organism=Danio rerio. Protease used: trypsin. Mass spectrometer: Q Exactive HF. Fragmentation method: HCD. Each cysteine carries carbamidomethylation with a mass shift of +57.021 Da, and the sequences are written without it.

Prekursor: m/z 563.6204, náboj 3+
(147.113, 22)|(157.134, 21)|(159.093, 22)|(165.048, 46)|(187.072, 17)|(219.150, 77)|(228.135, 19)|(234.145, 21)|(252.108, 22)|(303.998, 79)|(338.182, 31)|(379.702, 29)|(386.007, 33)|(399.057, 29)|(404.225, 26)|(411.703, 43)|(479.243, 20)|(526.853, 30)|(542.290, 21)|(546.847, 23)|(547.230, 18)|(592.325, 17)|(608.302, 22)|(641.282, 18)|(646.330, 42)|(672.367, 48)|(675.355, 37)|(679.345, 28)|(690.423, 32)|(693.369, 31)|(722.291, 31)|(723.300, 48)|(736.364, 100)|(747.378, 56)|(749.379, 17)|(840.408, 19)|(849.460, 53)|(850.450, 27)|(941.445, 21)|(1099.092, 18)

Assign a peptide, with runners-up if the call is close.
GGHINLTM[Oxidation]LGAM[Oxidation]QVSK (confident, 99%)

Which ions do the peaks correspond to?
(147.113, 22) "y1"|(157.134, 21) "n/a"|(159.093, 22) "n/a"|(165.048, 46) "n/a"|(187.072, 17) "n/a"|(219.150, 77) "n/a"|(228.135, 19) "n/a"|(234.145, 21) "y2"|(252.108, 22) "b3"|(303.998, 79) "n/a"|(338.182, 31) "b7-H2O²⁺"|(379.702, 29) "n/a"|(386.007, 33) "n/a"|(399.057, 29) "n/a"|(404.225, 26) "n/a"|(411.703, 43) "b8-H2O²⁺"|(479.243, 20) "b5"|(526.853, 30) "n/a"|(542.290, 21) "precursor-CH4SO³⁺"|(546.847, 23) "n/a"|(547.230, 18) "n/a"|(592.325, 17) "b6"|(608.302, 22) "y5"|(641.282, 18) "n/a"|(646.330, 42) "n/a"|(672.367, 48) "y7-CH4SO"|(675.355, 37) "b7-H2O"|(679.345, 28) "y6"|(690.423, 32) "n/a"|(693.369, 31) "b7"|(722.291, 31) "n/a"|(723.300, 48) "n/a"|(736.364, 100) "y7"|(747.378, 56) "n/a"|(749.379, 17) "n/a"|(840.408, 19) "b8"|(849.460, 53) "y8"|(850.450, 27) "n/a"|(941.445, 21) "n/a"|(1099.092, 18) "n/a"

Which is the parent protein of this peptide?
Succinyl-CoA:3-ketoacid-coenzyme A transferase (oxct1a, Q6AZB2), residues 398 to 413.

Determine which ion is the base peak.
The peak at m/z 736.364 comes from y7, that is, the last 7 residues (GAMQVSK), charge 1+.

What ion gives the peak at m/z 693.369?
The annotation at m/z 693.369 is b7, which stands for the first 7 residues (GGHINLT), charge 1+.